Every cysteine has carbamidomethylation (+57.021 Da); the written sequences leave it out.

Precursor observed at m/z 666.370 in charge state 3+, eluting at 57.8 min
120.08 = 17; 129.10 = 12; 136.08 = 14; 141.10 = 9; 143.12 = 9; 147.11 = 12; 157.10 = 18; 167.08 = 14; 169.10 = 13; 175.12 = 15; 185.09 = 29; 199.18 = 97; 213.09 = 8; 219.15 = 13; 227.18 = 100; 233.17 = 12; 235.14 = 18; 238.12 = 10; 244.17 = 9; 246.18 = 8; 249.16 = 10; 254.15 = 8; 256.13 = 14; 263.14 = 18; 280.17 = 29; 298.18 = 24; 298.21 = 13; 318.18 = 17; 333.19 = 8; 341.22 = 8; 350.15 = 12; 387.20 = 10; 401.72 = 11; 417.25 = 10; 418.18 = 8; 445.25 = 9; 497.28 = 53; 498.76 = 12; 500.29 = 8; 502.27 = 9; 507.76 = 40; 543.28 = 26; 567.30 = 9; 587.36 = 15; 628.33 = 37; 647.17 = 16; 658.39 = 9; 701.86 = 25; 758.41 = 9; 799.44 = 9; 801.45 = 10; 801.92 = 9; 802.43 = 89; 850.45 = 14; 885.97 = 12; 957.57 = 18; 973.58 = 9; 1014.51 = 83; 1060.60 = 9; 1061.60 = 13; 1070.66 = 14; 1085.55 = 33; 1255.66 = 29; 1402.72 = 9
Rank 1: ILAPSLFGLAPDHPAPGPAR
Probability: 0.99
Modifications: none
Molecular formula: C93H145N25O24
Monoisotopic mass: 1996.0894 Da
Protein: RAS protein activator like-3 (RASAL3, Q86YV0)
Residues: 617-636
Peak labels:
120.08 = 17 [immonium F]; 129.10 = 12 [unassigned]; 136.08 = 14 [unassigned]; 141.10 = 9 [internal AP-28]; 143.12 = 9 [unassigned]; 147.11 = 12 [unassigned]; 157.10 = 18 [internal PS-28]; 167.08 = 14 [internal PS-18]; 169.10 = 13 [internal AP]; 175.12 = 15 [y1]; 185.09 = 29 [internal PS]; 199.18 = 97 [a2]; 213.09 = 8 [internal PD]; 219.15 = 13 [unassigned]; 227.18 = 100 [b2]; 233.17 = 12 [unassigned]; 235.14 = 18 [unassigned]; 238.12 = 10 [internal APS-18]; 244.17 = 9 [unassigned]; 246.18 = 8 [unassigned]; 249.16 = 10 [unassigned]; 254.15 = 8 [unassigned]; 256.13 = 14 [internal APS]; 263.14 = 18 [unassigned]; 280.17 = 29 [internal PSL-18]; 298.18 = 24 [internal PSL]; 298.21 = 13 [b3]; 318.18 = 17 [internal LFG]; 333.19 = 8 [y7(2+)]; 341.22 = 8 [unassigned]; 350.15 = 12 [internal PDH]; 387.20 = 10 [unassigned]; 401.72 = 11 [y8(2+)]; 417.25 = 10 [unassigned]; 418.18 = 8 [unassigned]; 445.25 = 9 [internal PSLF]; 497.28 = 53 [y5]; 498.76 = 12 [y10-18(2+)]; 500.29 = 8 [unassigned]; 502.27 = 9 [internal PSLFG]; 507.76 = 40 [y10(2+)]; 543.28 = 26 [y11(2+)]; 567.30 = 9 [y17(3+)]; 587.36 = 15 [unassigned]; 628.33 = 37 [y13(2+)]; 647.17 = 16 [unassigned]; 658.39 = 9 [unassigned]; 701.86 = 25 [y14(2+)]; 758.41 = 9 [y15(2+)]; 799.44 = 9 [b16(2+)]; 801.45 = 10 [unassigned]; 801.92 = 9 [y16(2+)]; 802.43 = 89 [y8]; 850.45 = 14 [y17(2+)]; 885.97 = 12 [y18(2+)]; 957.57 = 18 [unassigned]; 973.58 = 9 [unassigned]; 1014.51 = 83 [y10]; 1060.60 = 9 [unassigned]; 1061.60 = 13 [unassigned]; 1070.66 = 14 [unassigned]; 1085.55 = 33 [y11]; 1255.66 = 29 [y13]; 1402.72 = 9 [y14]

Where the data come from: Taxonomy: Homo sapiens. Sample details: clinical group: histologically normal; time: adult; material: CD4+ T cells; extract: basic reversed-phase peptide fractionation; method: basic reversed-phase fractionation, LTQ Orbitrap Elite; fraction: 03. Fragmentation technique: HCD.